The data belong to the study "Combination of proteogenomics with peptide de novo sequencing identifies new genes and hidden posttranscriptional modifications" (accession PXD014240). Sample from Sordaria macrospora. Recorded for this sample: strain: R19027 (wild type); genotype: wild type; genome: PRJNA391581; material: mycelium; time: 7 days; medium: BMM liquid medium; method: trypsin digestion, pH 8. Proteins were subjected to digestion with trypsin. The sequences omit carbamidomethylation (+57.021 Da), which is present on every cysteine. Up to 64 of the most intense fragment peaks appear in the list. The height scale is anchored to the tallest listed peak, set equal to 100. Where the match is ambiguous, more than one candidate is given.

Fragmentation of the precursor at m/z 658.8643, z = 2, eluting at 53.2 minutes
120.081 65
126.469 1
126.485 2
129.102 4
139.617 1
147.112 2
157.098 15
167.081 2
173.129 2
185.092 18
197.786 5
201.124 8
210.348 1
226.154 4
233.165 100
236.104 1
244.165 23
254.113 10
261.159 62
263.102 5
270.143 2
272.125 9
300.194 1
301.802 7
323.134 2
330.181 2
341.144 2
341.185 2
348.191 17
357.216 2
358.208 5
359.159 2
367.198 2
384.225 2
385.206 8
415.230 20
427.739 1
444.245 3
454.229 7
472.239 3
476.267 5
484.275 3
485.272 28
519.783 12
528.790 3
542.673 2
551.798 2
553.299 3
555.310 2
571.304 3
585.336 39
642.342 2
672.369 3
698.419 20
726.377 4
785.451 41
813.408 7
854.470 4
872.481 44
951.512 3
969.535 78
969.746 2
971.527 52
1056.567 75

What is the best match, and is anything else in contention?
FLSPSSLVAGNPK
Confidence in the match: very high

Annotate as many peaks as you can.
120.081 imm F
129.102 y(1)-H2O
147.112 y(1)
157.098 internal SP-CO
167.081 internal SP-H2O
173.129 internal LS-CO
185.092 internal SP
201.124 internal LS
226.154 y(2)-H2O
233.165 a(2)
244.165 y(2)
254.113 internal SPS-H2O
261.159 b(2)
272.125 internal SPS
300.194 internal SLV
330.181 b(3)-H2O
341.185 y(3)-NH3
348.191 b(3)
358.208 y(3)
359.159 internal SPSS
384.225 y(8)-H2O 2+
385.206 internal LSPS
415.230 y(4)
427.739 y(9)-H2O 2+
476.267 y(10)-H2O 2+
484.275 internal PSSLV
485.272 y(10) 2+
519.783 y(11)-H2O 2+
528.790 y(11) 2+
555.310 internal PSSLVA
585.336 y(6)
698.419 y(7)
785.451 y(8)
854.470 y(9)-H2O
872.481 y(9)
969.535 y(10)
1056.567 y(11)